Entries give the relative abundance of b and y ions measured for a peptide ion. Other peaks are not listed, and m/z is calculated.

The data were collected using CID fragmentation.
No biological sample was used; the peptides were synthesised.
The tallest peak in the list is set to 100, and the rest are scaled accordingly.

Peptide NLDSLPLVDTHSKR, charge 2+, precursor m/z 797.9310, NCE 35
228.134:1 <b2>, 343.161:2 <b3>, 390.246:2 <y3>, 430.193:5 <b4>, 526.796:19 <y9++>
527.305:8 <y4>, 543.277:6 <b5>, 583.338:5 <y10++>, 603.312:4 <b11++>, 626.854:24 <y11++>
628.353:20 <y5>, 640.330:1 <b6>, 684.367:10 <y12++>, 710.875:3 <b13++>, 740.910:9 <y13++>
743.379:18 <y6>, 753.414:7 <b7>, 842.448:8 <y7>, 852.483:3 <b8>, 955.532:4 <y8>
967.509:7 <b9>, 1052.585:100 <y9>, 1165.669:6 <y10>, 1205.616:1 <b11>, 1252.701:4 <y11>
1367.728:4 <y12>, 1420.743:3 <b13>

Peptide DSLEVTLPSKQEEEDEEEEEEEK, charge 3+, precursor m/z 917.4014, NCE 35
316.150:3 <b3>, 396.667:1 <y6++>, 405.198:2 <y3>, 445.193:4 <b4>, 525.709:3 <y8++>
534.241:7 <y4>, 535.790:2 <b10++>, 544.261:9 <b5>, 583.223:2 <y9++>, 599.819:3 <b11++>
645.309:7 <b6>, 647.744:2 <y10++>, 663.283:9 <y5>, 664.341:8 <b12++>, 712.265:4 <y11++>
728.862:8 <b13++>, 758.393:16 <b7>, 776.786:4 <y12++>, 792.326:19 <y6>, 793.383:14 <b14++>
840.816:6 <y13++>, 850.897:20 <b15++>, 855.446:9 <b8>, 904.863:3 <y14++>, 921.368:2 <y7>
942.478:4 <b9>, 948.379:3 <y15++>, 979.939:10 <b17++>, 996.906:100 <y16++>, 1044.461:22 <b18++>
1050.411:8 <y8>, 1053.448:23 <y17++>, 1070.573:3 <b10>, 1103.972:58 <y18++>, 1108.982:6 <b19++>
1153.506:24 <y19++>, 1165.438:14 <y9>, 1173.503:12 <b20++>, 1198.631:3 <b11>, 1218.027:16 <y20++>
1238.025:6 <b21++>, 1274.569:2 <y21++>, 1294.480:10 <y10>, 1302.546:13 <b22++>, 1327.674:3 <b12>
1423.523:6 <y11>, 1456.717:3 <b13>

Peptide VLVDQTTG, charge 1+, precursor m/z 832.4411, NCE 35
278.135:2 <y3>, 312.228:5 <b3>, 406.193:11 <y4>, 427.255:11 <b4>, 521.220:24 <y5>
555.314:55 <b5>, 620.289:39 <y6>, 656.361:100 <b6>, 733.373:2 <y7>, 757.409:89 <b7>

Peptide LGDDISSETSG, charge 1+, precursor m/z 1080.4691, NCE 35
401.167:15 <b4>, 480.194:1 <y5>, 514.251:24 <b5>, 567.226:26 <y6>, 601.283:22 <b6>
680.310:11 <y7>, 688.315:20 <b7>, 795.337:9 <y8>, 817.357:100 <b8>, 910.364:3 <y9>
918.405:93 <b9>, 967.385:3 <y10>, 1005.437:82 <b10>

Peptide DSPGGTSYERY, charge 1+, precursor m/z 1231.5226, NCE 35
932.411:4 <y8>, 1029.464:4 <y9>, 1050.449:3 <b10>, 1116.496:100 <y10>

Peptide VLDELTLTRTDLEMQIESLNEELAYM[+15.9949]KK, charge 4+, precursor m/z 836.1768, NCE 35
328.187:1 <b3>, 457.229:3 <b4>, 521.301:2 <b9++>, 570.313:2 <b5>, 571.824:2 <b10++>
614.971:3 <y15+++>, 629.338:4 <b11++>, 671.361:5 <b6>, 685.880:1 <b12++>, 695.680:2 <y17+++>
735.861:13 <y12++>, 750.401:6 <b13++>, 767.704:2 <y19+++>, 769.428:3 <y6>, 784.445:3 <b7>
792.403:15 <y13++>, 815.921:3 <b14++>, 819.738:9 <y20+++>, 853.421:15 <y21+++>, 856.432:7 <y14++>
879.951:2 <b15++>, 885.493:2 <b8>, 891.115:7 <y22+++>, 921.952:14 <y15++>, 924.798:40 <y23+++>
936.493:4 <b16++>, 986.474:10 <y16++>, 1001.014:2 <b17++>, 1005.507:14 <y25+++>, 1027.513:1 <y8>
1041.594:2 <b9>, 1043.016:4 <y17++>, 1043.849:100 <y26+++>, 1044.530:79 <b18++>, 1081.544:15 <y27+++>
1101.072:5 <b19++>, 1141.556:1 <y9>, 1142.642:2 <b10>, 1151.053:6 <y19++>, 1257.668:1 <b11>
1336.170:3 <y22++>, 1370.753:1 <b12>

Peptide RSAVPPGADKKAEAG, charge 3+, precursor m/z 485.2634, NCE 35
256.153:12 <b5++>, 302.177:11 <y6++>, 304.679:1 <b6++>, 315.178:3 <b3>, 333.190:3 <b7++>
359.690:3 <y7++>, 368.709:2 <b8++>, 395.209:3 <y8++>, 414.246:100 <b4>, 423.719:2 <y9++>
472.246:6 <y10++>, 475.251:4 <y5>, 511.299:5 <b5>, 520.772:51 <y11++>, 554.317:5 <b11++>
570.306:2 <y12++>, 589.836:5 <b12++>, 603.346:7 <y6>, 605.825:1 <y13++>, 608.352:7 <b6>
649.341:3 <y14++>, 654.357:13 <b13++>, 665.373:10 <b7>, 689.875:1 <b14++>, 718.373:6 <y7>
736.410:3 <b8>, 789.410:3 <y8>, 846.432:11 <y9>, 851.437:7 <b9>, 943.484:14 <y10>
1040.537:1 <y11>

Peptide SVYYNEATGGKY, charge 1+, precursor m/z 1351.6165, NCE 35
424.219:6 <y4>, 513.234:11 <b4>, 525.267:71 <y5>, 596.304:100 <y6>, 725.346:78 <y7>
756.320:16 <b6>, 827.357:9 <b7>, 839.389:73 <y8>, 928.405:21 <b8>, 985.426:72 <b9>
1002.453:68 <y9>, 1042.448:34 <b10>, 1165.516:41 <y10>, 1170.543:20 <b11>, 1264.584:6 <y11>